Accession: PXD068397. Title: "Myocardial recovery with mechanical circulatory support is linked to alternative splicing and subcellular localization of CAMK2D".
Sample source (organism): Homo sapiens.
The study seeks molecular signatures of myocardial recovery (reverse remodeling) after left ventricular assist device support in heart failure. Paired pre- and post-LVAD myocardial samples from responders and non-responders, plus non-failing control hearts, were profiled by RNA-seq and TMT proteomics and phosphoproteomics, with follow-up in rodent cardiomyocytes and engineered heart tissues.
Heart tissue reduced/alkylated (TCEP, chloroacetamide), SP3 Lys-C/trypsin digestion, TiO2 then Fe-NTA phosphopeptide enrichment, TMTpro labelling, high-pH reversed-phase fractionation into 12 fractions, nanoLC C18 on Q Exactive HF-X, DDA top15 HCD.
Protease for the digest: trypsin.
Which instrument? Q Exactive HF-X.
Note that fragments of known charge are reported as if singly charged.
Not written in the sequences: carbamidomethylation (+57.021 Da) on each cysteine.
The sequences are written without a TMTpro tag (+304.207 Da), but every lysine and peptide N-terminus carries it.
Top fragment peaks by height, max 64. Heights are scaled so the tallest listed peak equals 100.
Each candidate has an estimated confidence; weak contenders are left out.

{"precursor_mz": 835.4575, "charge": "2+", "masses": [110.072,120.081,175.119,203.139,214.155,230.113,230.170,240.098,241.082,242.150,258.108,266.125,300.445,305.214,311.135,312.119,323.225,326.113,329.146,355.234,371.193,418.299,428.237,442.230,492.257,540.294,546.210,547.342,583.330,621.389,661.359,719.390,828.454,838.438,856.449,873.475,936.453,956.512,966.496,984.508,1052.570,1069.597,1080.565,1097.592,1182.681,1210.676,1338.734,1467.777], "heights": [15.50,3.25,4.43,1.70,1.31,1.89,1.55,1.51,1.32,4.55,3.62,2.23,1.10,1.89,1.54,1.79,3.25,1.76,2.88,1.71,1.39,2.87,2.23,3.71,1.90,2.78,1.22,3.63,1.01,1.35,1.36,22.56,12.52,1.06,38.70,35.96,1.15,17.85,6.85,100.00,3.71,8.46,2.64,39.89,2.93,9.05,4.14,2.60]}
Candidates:
- LEGDHQLIQEAL | 99%
Molecular formula: C67[13C]7H121N17[15N]2O24
Theoretical neutral mass: 1668.9007 Da
Mass error: -0.2 ppm
Backbone bonds with an ion: 9 of 11
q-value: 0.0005
Observed mass: 1668.900 Da
Cleavage: one end was not made by the enzyme
Order not fixed by the main ion series: G3-D4, A11-L12
Assigned peaks:
- imm(H), 110.07
- y2, 203.14
- internal QL-CO, 214.16
- internal QE-CO, 230.11
- internal QE-H2O, 240.10
- internal QL, 242.15
- internal QE, 258.11
- internal HQ, 266.13
- cleaved tag, 305.21
- internal QEA-H2O, 311.14
- internal QEA, 329.15
- internal QLI, 355.23
- internal IQE, 371.19
- b1, 418.30
- y4-H2O, 442.23
- b7-H2O++, 540.29
- b2, 547.34
- b9-NH3++, 661.36
- b4, 719.39
- a5, 828.45
- b5-H2O, 838.44
- b5, 856.45
- a6, 956.51
- b6-H2O, 966.50
- b6, 984.51
- a7, 1069.60
- b7-NH3, 1080.57
- b7, 1097.59
- a8, 1182.68
- b8, 1210.68
- b9, 1338.73
- b10, 1467.78